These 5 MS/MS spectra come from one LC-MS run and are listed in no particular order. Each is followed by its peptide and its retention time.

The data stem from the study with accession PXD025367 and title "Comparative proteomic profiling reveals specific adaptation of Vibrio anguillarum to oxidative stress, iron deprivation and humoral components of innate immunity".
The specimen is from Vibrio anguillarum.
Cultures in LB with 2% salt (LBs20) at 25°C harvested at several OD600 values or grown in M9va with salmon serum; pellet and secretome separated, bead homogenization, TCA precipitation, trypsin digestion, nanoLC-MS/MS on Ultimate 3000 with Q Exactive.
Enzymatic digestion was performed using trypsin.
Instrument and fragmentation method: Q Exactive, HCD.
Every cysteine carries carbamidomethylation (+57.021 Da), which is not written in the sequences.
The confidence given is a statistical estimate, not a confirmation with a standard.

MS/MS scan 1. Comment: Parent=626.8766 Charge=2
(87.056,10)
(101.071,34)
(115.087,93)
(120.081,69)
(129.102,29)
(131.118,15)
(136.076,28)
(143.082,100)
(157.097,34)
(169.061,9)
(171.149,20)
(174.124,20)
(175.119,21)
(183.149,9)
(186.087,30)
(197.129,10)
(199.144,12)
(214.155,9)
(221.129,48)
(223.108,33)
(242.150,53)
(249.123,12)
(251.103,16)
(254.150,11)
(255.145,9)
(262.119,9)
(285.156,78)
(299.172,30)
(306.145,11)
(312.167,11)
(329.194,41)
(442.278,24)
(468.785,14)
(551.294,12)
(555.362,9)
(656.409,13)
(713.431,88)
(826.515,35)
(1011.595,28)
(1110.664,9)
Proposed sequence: [Carbamyl]-VVGQLGTILGPR
Conf.: 0.85
Peak identities: 143.082 b1; 115.087 a1; 713.431 y7; 285.156 internal VGQ; 242.150 b2; 329.194 y3; 826.515 y8; 101.071 immonium Q; 157.097 internal VG; 299.172 b3; 186.087 internal GQ; 129.102 internal VG-28; 1011.595 y10; 442.278 y4; 175.119 y1; 468.785 y9-18^2; 656.409 y6; 312.167 y3-17; 214.155 a2; 555.362 y5; 255.145 y2-17; 1110.664 y11
Elution time: 55.0 minutes

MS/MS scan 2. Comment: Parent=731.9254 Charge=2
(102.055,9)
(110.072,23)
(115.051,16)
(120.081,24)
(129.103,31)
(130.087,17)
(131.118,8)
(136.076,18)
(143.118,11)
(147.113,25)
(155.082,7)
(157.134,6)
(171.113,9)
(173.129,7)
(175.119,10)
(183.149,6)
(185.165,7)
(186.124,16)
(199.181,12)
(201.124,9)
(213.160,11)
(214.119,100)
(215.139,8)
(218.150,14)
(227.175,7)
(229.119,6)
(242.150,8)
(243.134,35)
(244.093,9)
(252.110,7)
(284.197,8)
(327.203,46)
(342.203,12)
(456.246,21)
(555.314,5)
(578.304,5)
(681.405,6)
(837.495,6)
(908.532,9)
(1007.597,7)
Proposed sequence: [Carbamyl]-AVLEVAGVHNVLAK
Conf.: 0.90
Peak identities: 214.119 b2; 327.203 b3; 243.134 internal LE; 129.103 y1-18; 147.113 y1; 110.072 immonium H; 456.246 b4; 130.087 y1-17; 115.051 b1; 186.124 a2; 218.150 y2; 342.203 internal VLE; 213.160 internal VL; 143.118 internal VA-28; 171.113 internal VA; 908.532 y9; 201.124 y2-17; 102.055 immonium E; 215.139 internal LE-28; 284.197 internal VLA; 252.110 internal HN; 1007.597 y10; 185.165 internal VL-28; 229.119 internal EV; 837.495 y8; 681.405 y6; 555.314 b5
Elution time: 36.3 minutes

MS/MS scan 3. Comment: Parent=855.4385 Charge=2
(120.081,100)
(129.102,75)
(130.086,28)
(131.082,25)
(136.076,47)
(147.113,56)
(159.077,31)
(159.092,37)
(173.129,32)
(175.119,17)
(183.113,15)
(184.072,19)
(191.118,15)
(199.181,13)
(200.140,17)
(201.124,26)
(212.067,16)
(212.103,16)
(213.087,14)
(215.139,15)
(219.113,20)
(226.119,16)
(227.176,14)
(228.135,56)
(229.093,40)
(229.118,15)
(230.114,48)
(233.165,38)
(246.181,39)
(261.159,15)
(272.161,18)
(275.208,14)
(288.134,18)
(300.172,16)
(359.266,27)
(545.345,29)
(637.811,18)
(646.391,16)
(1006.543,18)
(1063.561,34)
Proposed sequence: SAINNFGSSWTWLVK
Conf.: 0.99
Peak identities: 120.081 immonium F; 129.102 y1-18; 147.113 y1; 228.135 internal IN; 229.093 internal NN; 246.181 y2; 159.092 immonium W; 1063.561 y9; 159.077 b2; 545.345 y4; 130.086 y1-17; 359.266 y3; 131.082 a2; 288.134 internal WT; 272.161 b3; 1006.543 y8; 200.140 internal IN-28; 300.172 internal WL; 646.391 y5
Elution time: 46.8 minutes

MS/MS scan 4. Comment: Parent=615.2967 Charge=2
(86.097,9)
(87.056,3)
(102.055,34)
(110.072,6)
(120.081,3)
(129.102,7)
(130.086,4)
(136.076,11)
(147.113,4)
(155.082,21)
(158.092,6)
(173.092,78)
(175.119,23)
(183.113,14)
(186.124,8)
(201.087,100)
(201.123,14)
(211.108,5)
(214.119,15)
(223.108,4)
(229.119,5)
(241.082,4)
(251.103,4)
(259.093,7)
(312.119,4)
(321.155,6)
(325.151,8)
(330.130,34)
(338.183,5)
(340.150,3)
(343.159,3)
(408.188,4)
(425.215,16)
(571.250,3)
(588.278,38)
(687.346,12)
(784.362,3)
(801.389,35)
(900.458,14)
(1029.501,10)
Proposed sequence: AEEVNVYSYR
Conf.: 0.99
Peak identities: 201.087 b2; 173.092 a2; 588.278 y4; 801.389 y6; 102.055 immonium E; 330.130 b3; 175.119 y1; 425.215 y3; 214.119 internal VN; 900.458 y7; 201.123 internal EV-28; 687.346 y5; 136.076 immonium Y; 1029.501 y8; 325.151 internal EVN-18; 186.124 internal VN-28; 259.093 internal EE; 158.092 y1-17; 321.155 y2-17; 338.183 y2; 211.108 internal EV-18; 229.119 internal EV; 241.082 internal EE-18; 408.188 y3-17; 312.119 b3-18; 223.108 internal YS-28; 251.103 internal YS; 343.159 internal EVN; 571.250 y4-17; 87.056 immonium N; 784.362 y6-17
Elution time: 16.6 minutes

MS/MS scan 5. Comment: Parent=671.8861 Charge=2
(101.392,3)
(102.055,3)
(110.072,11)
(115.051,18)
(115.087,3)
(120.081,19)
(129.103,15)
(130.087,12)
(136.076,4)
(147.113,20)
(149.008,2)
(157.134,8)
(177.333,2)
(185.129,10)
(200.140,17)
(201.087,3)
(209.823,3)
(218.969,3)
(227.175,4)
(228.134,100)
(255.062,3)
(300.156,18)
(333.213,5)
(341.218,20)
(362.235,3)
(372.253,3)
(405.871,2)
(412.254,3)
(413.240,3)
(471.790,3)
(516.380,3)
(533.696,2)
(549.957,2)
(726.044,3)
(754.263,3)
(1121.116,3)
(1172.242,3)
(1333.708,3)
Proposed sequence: [Carbamyl]-AILADLGIAESVK
Conf.: 0.85
Peak identities: 228.134 b2; 341.218 b3; 147.113 y1; 115.051 b1; 300.156 internal LAD; 200.140 a2; 129.103 y1-18; 130.087 y1-17; 185.129 internal LA; 157.134 internal LA-28; 333.213 y3; 227.175 internal IL; 413.240 internal ILAD; 201.087 internal AE; 412.254 b4; 102.055 immonium E
Elution time: 63.7 minutes